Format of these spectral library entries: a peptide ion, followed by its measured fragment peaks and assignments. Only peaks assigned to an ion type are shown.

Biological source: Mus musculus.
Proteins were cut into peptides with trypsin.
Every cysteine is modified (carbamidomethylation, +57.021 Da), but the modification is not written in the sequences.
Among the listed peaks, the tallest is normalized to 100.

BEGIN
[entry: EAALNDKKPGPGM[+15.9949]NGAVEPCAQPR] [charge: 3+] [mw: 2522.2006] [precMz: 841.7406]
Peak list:
[173.092, 12] "a2"
[175.120, 15] "y1"
[183.076, 6] "b2-18"
[201.087, 25] "b2"
[226.118, 8] "QP internal"
[254.113, 8] "b3-18"
[272.124, 46] "b3"
[272.172, 11] "y2"
[364.679, 14] "y6^2"
[471.267, 8] "y4"
[728.347, 100] "y6"
[751.363, 15] "y21^3"
[775.046, 22] "y22^3"
[778.857, 7] "y15^2"
[795.375, 19] "y16-64^2"
[820.411, 51] "prec-64^3"
[827.377, 59] "y16^2"
[835.731, 29] "prec-18^3"
[857.385, 33] "y7"
[859.419, 10] "y17-64^2"
[870.463, 13] "b8"
[891.424, 15] "y17^2"
[898.432, 7] "b18^2"
[923.467, 13] "y18-64^2"
[955.465, 20] "y18^2"
[956.459, 45] "y8"
[1009.472, 6] "y9-18"
[1012.968, 12] "y19^2"
[1027.495, 9] "y9"
[1038.004, 21] "y20-64^2"
[1070.017, 25] "y20^2"
[1084.512, 19] "y10"
[1126.546, 11] "b22^2"
[1198.570, 12] "y11"
[1653.762, 7] "y16"
END
Assignment confidence: 99%

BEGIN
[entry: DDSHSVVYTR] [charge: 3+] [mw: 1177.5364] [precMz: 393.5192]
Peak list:
[110.072, 36] "immonium H"
[136.076, 42] "immonium Y"
[158.092, 11] "y1-17"
[175.119, 59] "y1"
[203.066, 14] "a2"
[225.099, 25] "SH internal"
[231.061, 8] "b2"
[259.140, 13] "y2-17"
[265.117, 5] "YT internal"
[276.167, 31] "y2"
[312.129, 7] "SHS internal"
[427.157, 6] "a4"
[431.235, 6] "y7^2"
[437.142, 5] "b4-18"
[439.230, 100] "y3"
[455.153, 8] "b4"
[524.173, 24] "b5-18"
[538.298, 33] "y4"
[542.184, 17] "b5"
[623.240, 22] "b6-18"
[637.370, 11] "y5"
[641.251, 8] "b6"
[724.400, 30] "y6"
END
Assignment confidence: 99%

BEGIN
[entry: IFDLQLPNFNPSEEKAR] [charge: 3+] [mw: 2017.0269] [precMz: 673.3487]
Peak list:
[101.071, 16] "immonium Q"
[102.055, 5] "immonium E"
[120.081, 100] "immonium F"
[175.119, 19] "y1"
[201.123, 16] "DL-28 internal"
[212.103, 27] "PN internal"
[214.154, 10] "LQ-28 internal"
[229.118, 13] "DL internal"
[233.165, 43] "a2"
[242.150, 23] "LQ internal"
[246.152, 6] "y2"
[261.159, 15] "b2"
[263.102, 10] "FD internal"
[355.231, 4] "LQL internal"
[357.176, 27] "DLQ internal"
[359.170, 13] "PNF internal"
[374.250, 5] "y3"
[376.187, 42] "b3"
[408.715, 10] "y7^2"
[461.272, 4] "a4"
[470.257, 6] "DLQL internal"
[473.213, 13] "PNFN internal"
[489.266, 5] "b4"
[503.289, 7] "y4"
[504.243, 9] "FDLQ internal"
[617.326, 8] "b5"
[636.301, 12] "y11-17^2"
[644.817, 52] "y11^2"
[701.359, 24] "y12^2"
[719.361, 8] "y6"
[756.373, 5] "y13-18^2"
[816.419, 67] "y7"
[930.463, 20] "y8"
[1077.527, 14] "y9"
[1191.571, 10] "y10"
[1271.606, 9] "y11-17"
[1288.630, 51] "y11"
END
Assignment confidence: 99%

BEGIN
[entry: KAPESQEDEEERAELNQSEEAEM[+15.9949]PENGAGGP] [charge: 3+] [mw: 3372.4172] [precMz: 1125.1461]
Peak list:
[116.071, 100] "y1"
[173.092, 54] "y2"
[199.108, 9] "PE-28 internal"
[200.139, 6] "b2"
[227.102, 23] "PE internal"
[230.113, 29] "y3"
[243.109, 15] "NQ internal"
[301.150, 10] "y4"
[341.145, 14] "PEN internal"
[358.175, 13] "y5"
[398.165, 11] "PENG internal"
[472.216, 12] "y6"
[583.246, 8] "y7-18"
[584.230, 8] "y7-17"
[680.296, 7] "y8-18"
[681.285, 19] "y8-17"
[686.262, 6] "PESQED internal"
[698.309, 76] "y8"
[814.854, 20] "b14^2"
[845.345, 8] "y9"
[871.394, 19] "b15^2"
[885.390, 11] "b8"
[928.422, 15] "b16^2"
[992.443, 22] "b17^2"
[1035.958, 11] "b18^2"
[1091.958, 7] "b19-17^2"
[1100.487, 22] "b19^2"
[1156.487, 6] "b20-17^2"
[1165.010, 30] "b20^2"
[1200.533, 23] "b21^2"
[1256.042, 7] "b22-18^2"
[1256.539, 13] "b22-17^2"
[1265.040, 46] "b22^2"
[1329.558, 17] "b23-18^2"
[1338.558, 75] "b23^2"
END
Assignment confidence: 99%

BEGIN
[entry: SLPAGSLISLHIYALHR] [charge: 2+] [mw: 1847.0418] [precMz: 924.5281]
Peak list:
[110.072, 6] "immonium H"
[136.076, 6] "immonium Y"
[141.102, 7] "PA-28 internal"
[169.097, 18] "PA internal"
[173.128, 33] "a2"
[175.119, 27] "y1"
[201.123, 11] "b2"
[226.118, 18] "PAG internal"
[258.144, 3] "GSL internal"
[298.176, 6] "b3"
[312.178, 14] "y2"
[313.150, 22] "PAGS internal"
[351.202, 5] "b4-18"
[398.239, 11] "a5"
[408.223, 25] "b5-18"
[425.260, 10] "y3"
[426.233, 24] "b5"
[495.256, 9] "b6-18"
[496.301, 12] "y4"
[513.265, 7] "b6"
[539.318, 12] "PAGSLI internal"
[608.339, 12] "b7-18"
[611.857, 4] "y10^2"
[626.350, 8] "b7"
[659.361, 30] "y5"
[668.399, 3] "y11^2"
[721.421, 5] "b8-18"
[739.436, 4] "b8"
[740.428, 13] "y13^2"
[772.444, 23] "y6"
[775.941, 5] "y14^2"
[815.466, 12] "y15-18^2"
[815.962, 16] "y15-17^2"
[824.469, 87] "y15^2"
[824.969, 100] "y15^2+i"
[909.503, 51] "y7"
[1022.587, 23] "y8"
[1076.606, 4] "b11"
[1092.592, 6] "y9-17"
[1109.620, 73] "y9"
[1222.705, 40] "y10"
[1335.798, 14] "y11"
[1422.814, 8] "y12"
[1423.812, 8] "y12+i"
[1479.848, 13] "y13"
[1550.860, 6] "y14"
[1551.875, 9] "y14+i"
[1647.922, 10] "y15"
[1648.926, 11] "y15+i"
END
Assignment confidence: 99%